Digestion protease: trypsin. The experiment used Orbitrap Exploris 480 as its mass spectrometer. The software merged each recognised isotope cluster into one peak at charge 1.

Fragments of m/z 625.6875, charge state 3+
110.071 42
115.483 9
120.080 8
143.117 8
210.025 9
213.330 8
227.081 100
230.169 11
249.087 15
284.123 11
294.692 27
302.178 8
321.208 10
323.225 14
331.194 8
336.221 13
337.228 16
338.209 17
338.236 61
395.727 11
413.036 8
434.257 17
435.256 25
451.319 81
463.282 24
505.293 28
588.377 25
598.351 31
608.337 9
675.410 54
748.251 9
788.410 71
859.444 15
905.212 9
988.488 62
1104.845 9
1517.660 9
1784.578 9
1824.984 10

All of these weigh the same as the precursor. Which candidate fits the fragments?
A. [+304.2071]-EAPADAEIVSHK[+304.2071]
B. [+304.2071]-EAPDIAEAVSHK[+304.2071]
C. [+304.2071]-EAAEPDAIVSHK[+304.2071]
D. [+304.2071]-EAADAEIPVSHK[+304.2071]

The answer is A, [+304.2071]-EAPADAEIVSHK[+304.2071]. Matched b and y fragment ions: 10 for A, 7 for B, 8 for C and 7 for D.

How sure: 99%
Explained peaks: H immonium 110.071 | PAD internal 284.123 | y2++ 294.692 | y3++ 338.209 | b1 434.257 | y1 451.319 | b2 505.293 | y2 588.377 | y3 675.410 | b5 788.410 | b6 859.444 | b7 988.488